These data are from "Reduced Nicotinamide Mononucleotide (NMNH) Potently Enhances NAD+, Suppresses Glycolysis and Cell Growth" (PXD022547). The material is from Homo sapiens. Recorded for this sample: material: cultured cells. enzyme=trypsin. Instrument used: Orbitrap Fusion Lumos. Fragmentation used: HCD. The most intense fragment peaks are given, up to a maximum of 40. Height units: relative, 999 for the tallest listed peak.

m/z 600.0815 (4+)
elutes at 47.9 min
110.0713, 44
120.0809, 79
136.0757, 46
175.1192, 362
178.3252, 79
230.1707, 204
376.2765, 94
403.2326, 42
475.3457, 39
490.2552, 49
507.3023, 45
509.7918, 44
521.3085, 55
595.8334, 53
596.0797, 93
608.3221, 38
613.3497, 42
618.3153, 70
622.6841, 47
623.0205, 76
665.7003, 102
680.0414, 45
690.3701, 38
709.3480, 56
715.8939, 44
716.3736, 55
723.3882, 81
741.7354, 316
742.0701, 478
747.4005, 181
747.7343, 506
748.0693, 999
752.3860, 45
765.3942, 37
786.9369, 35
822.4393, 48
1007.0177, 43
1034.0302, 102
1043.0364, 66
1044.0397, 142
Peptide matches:
* (tmt)-MEQFQK(tmt)EK(tmt)EELDR | almost certain
Mods: a TMT 6/10/11-plex tag on the N-terminus, a TMT 6/10/11-plex tag on K6 and a TMT 6/10/11-plex tag on K8 | Molecular formula: C96[13C]12H176N23[15N]3O32S | Calculated monoisotopic mass: 2396.2978 Da | Precursor mass error: -0.4 ppm | Explained intensity: 42% | Bond coverage: 7 of 12 | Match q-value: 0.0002 | Protein's organism: Homo sapiens | Precursor neutral mass: 2396.297 Da
Ions assigned: b_12(3+) isotope (742.0701), y_1 (175.1192), b_12(3+) (741.7354), whole tag (230.1707), b_10(3+) (665.7003), prec-NH3(4+) isotope (596.0797), immonium F (120.0809), b_9(3+) isotope (623.0205), b_3 (618.3153), prec-NH3(4+) (595.8334), b_2 (490.2552), b_9(3+) (622.6841), y_6(2+) (509.7918), y_3 (403.2326), b_7(2+) (690.3701), b_4 (765.3942)